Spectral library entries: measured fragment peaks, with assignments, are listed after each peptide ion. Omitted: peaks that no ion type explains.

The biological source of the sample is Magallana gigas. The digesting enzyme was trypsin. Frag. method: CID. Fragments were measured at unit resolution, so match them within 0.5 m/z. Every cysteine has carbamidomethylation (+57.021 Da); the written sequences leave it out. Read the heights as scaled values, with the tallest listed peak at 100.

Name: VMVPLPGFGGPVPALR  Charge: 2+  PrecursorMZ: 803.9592
330.27	2	b3
456.38	7	y4
512.32	2	a5
534.46	42	y11 2+
540.32	6	b5
639.58	100	y13 2+
652.44	10	y6
666.36	3	a7
689.15	30	y14 2+
709.54	4	y7
766.50	7	y8
767.50	3	y8 M+1
841.55	4	b8
870.55	3	a9
1067.61	33	y11
1068.59	19	y11 M+1
1151.64	5	b12
1152.70	3	b12 M+1
1277.76	19	y13
1278.74	8	y13 M+1
Match probability: 99%

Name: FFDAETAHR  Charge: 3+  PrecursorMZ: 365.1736
242.83	3	y4 2+
267.23	22	a2 or y7 3+
295.24	13	b2
312.32	2	y2
342.92	8	y6 2+
383.35	2	y3
391.44	9	y7-H2O 2+
400.41	100	y7 2+
473.93	42	y8 2+
484.31	3	y4
Match probability: 99%

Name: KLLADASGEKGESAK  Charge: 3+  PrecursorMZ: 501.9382
305.29	3	y3
482.36	27	y10 2+
541.29	6	b5
575.40	19	y12 2+
619.39	3	y6
631.97	82	y13 2+
688.53	100	y14 2+
Match probability: 99%

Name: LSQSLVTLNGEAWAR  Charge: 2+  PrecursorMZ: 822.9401
432.28	14	y3
503.25	20	y4
511.28	12	b5-H2O
529.28	14	b5
628.36	17	b6
632.32	9	y5
689.32	40	y6
711.43	14	b7-H2O
723.02	17	y13 2+
803.35	78	y7
804.50	46	y7 M+1
814.07	53	parent-H2O 2+
842.45	11	b8
916.45	34	y8
917.42	9	y8 M+1
938.46	10	b9-H2O
956.48	16	b9
1000.49	10	y9-NH3
1017.44	100	y9
1018.50	38	y9 M+1
1116.53	69	y10
1117.51	24	y10 M+1
1142.51	11	b11
1213.48	10	b12
1229.58	22	y11
1399.69	12	b13
Match probability: 99%